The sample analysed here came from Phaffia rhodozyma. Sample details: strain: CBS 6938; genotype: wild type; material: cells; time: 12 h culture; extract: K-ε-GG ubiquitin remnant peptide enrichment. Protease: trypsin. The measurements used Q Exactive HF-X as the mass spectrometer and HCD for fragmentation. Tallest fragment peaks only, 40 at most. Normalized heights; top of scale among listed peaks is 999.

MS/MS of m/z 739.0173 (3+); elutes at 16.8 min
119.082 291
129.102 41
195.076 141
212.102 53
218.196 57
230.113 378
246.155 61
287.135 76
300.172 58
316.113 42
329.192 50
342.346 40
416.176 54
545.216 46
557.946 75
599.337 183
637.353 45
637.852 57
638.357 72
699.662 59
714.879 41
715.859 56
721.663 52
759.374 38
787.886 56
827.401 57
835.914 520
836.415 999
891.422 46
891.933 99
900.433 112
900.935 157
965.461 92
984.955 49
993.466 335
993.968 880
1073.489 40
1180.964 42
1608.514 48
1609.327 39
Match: TQGEEPGSSTGEK(+114.04)VDNRPGR
Chance of being right: 90%
Modified residues: a diglycine remnant of ubiquitin on K13
Elemental formula: C87H143N31O37
Theoretical neutral mass: 2214.0261 Da
Bonds covered: 6 of 19
Protein: STM1-like N-terminal domain-containing protein (A0A0F7SWX1)
Protein's organism: Phaffia rhodozyma
Observed mass: 2214.030 Da
Residues whose order the peaks leave open: T1-Q2, P6-D15, N16-R17, P18-R20
Ion assignments: b_2-H2O at 212.102, b_2 at 230.113, b_3 at 287.135, y_5++ at 300.172, int. GEE at 316.113, y_3 at 329.192, b_4 at 416.176, b_5 at 545.216, y_5 at 599.337, y_15-NH3++ at 827.401, y_15++ at 835.914, y_15++ isotope at 836.415, y_16-H2O++ at 891.422, y_16++ at 900.433, y_16++ isotope at 900.935, y_18-NH3++ at 984.955, y_18++ at 993.466